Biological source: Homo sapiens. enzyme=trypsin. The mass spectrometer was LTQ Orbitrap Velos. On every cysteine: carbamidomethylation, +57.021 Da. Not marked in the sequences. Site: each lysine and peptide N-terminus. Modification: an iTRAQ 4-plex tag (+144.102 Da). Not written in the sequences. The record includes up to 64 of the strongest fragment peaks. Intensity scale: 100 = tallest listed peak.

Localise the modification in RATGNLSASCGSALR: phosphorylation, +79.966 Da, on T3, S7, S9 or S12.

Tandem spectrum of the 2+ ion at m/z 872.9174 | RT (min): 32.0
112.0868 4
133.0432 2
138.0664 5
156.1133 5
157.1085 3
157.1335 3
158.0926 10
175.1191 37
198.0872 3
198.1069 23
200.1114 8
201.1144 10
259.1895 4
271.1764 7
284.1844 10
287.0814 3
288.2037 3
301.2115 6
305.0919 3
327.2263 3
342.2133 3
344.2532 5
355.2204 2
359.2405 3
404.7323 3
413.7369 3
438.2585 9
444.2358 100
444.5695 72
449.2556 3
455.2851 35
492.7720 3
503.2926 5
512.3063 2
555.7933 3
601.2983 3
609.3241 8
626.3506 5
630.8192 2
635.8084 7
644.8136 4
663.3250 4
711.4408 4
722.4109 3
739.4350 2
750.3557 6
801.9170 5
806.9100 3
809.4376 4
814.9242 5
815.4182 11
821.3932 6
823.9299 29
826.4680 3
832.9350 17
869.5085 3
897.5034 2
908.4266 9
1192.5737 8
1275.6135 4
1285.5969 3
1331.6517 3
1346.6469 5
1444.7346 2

Modification at T3 explains y9+ at 908.4266 and y12+ at 1192.5737; modification at S7 does not. T3, not S9, is consistent with y8+ at 821.3932, y9+ at 908.4266 and y12+ at 1192.5737. T3, not S12, is consistent with y8+ at 821.3932, y9+ at 908.4266 and y12+ at 1192.5737. The site is T3, that is, RAT(+79.97)GNLSASCGSALR.

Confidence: confident
Peak assignments: {"y1+": 175.1191, "y2+": 288.2037, "y3+": 359.2405, "y5+": 503.2926, "y6+": 663.3250, "y7+": 750.3557, "y8+": 821.3932, "y9+": 908.4266, "y12+": 1192.5737, "b1+": 301.2115, "y1-H2O+": 157.1085, "y1-NH3+": 158.0926, "y2-NH3+": 271.1764, "y3-NH3+": 342.2133, "y13-H3PO4+": 1275.6135, "y14-H3PO4+": 1346.6469, "b2-NH3+": 355.2204, "b3-H3PO4+": 455.2851, "b4-H3PO4+": 512.3063, "b5-H3PO4+": 626.3506, "b6-H3PO4+": 739.4350, "b7-H3PO4+": 826.4680, "b7-H3PO4++": 413.7369, "b8-H3PO4+": 897.5034, "b8-H3PO4++": 449.2556, "b9-H3PO4++": 492.7720, "b11-H3PO4++": 601.2983, "b12-H3PO4++": 644.8136, "a2+": 344.2532, "prec-H3PO4++": 823.9299, "internal SCG-H2O": 287.0814, "internal SCG": 305.0919, "imm R-NH3": 112.0868, "imm C(cam)": 133.0432}